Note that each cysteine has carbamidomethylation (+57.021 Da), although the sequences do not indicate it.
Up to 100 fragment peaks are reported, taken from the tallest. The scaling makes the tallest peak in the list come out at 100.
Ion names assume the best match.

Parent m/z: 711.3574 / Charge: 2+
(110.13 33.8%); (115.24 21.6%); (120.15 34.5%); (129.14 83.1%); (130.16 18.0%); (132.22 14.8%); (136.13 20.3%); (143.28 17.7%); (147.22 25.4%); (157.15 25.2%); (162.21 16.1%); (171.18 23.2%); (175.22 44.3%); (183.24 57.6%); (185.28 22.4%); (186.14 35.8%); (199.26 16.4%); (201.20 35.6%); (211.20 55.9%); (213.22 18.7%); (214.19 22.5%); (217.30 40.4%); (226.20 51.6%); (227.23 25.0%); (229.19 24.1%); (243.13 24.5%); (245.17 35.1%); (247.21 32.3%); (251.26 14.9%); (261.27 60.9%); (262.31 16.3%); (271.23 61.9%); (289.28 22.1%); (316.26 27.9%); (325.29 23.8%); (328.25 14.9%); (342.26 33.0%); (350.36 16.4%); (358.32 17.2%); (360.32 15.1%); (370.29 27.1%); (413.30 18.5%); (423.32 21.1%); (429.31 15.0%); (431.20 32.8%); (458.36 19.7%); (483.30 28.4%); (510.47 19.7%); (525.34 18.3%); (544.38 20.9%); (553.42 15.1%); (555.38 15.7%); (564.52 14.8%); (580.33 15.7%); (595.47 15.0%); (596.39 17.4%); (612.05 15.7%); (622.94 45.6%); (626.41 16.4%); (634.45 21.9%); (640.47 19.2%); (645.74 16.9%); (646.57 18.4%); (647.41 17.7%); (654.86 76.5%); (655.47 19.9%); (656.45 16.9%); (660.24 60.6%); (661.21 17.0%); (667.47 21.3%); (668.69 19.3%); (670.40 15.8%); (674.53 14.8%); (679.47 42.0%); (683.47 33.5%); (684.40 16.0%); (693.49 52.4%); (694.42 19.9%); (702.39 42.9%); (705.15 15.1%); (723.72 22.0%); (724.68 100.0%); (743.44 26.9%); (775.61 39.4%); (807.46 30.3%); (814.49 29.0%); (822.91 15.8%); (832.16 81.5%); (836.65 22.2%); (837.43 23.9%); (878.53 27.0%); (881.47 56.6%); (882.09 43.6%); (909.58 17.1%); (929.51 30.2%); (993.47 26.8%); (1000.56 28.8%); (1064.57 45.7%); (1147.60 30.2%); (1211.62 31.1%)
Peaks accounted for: {"y(1) +R": 175.22, "y(4) +AVI": 458.36, "y(7) +SM(ox)D": 807.46, "y(8) +A": 878.53, "y(9) +D": 993.47, "y(10) +A": 1064.57, "y(11) +F": 1211.62, "y(12)²⁺ +P": 654.86, "b(2) +LP": 211.20, "b(3) +F": 358.32, "b(4) +A": 429.31, "b(5) +D": 544.38, "y(1)-H2O": 157.15, "y(3)-NH3": 370.29, "y(5)-H2O": 555.38, "a(2)": 183.24, "immonium F": 120.15}
Peptide call: LPFADASM(ox)DAVIR
Probability correct: 99%
Molecular formula: C62H100N16O20S
Cleavages seen: 8 of 12
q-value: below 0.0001
Observed mass: 1420.700 Da
Order taken from the database: S7-D9, A10-I12

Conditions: Sample details: organism: Salmonella enterica serovar Typhimurium; material: cells; medium: M9CA medium with glucose. Proteolysis: trypsin. Spectrometer: Orbitrap Fusion Lumos. Fragment tolerance: 0.5 m/z.